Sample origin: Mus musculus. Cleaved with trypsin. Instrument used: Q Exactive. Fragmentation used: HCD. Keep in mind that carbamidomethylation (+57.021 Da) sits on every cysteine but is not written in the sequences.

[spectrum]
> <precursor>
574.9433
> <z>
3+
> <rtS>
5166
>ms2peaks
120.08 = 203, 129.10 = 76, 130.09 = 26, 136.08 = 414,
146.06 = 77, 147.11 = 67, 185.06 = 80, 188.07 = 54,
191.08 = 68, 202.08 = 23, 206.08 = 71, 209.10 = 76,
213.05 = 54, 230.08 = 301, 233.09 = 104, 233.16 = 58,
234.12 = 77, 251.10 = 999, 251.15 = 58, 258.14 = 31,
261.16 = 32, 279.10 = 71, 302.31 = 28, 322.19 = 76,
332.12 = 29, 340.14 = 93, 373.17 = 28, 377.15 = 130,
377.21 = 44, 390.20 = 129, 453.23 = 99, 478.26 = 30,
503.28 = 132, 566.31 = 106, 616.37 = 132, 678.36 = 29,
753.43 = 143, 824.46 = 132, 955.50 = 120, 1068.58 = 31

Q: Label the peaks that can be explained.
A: 147.11: y1 +K, 390.20: y3 +NE, 503.28: y4 +I, 616.37: y5 +L, 753.43: y6 +H, 377.21: y6²⁺, 824.46: y7 +A, 955.50: y8 +M, 478.26: y8²⁺, 1068.58: y9 +L, 279.10: b2 +DY, 129.10: y1-H2O, 130.09: y1-NH3, 258.14: y2-H2O, 373.17: y3-NH3, 251.10: a2, 202.08: int DN-CO, 209.10: int AH, 230.08: int DN, 233.16: int FL-CO, 251.15: int HL, 261.16: int FL, 322.19: int AHL, 340.14: int MAH, 377.15: int DNF, 453.23: int LMAH, 120.08: imm F, 136.08: imm Y

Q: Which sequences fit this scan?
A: DYDNFLMAHLINEK
Reliability: 99%
Alternatives: none found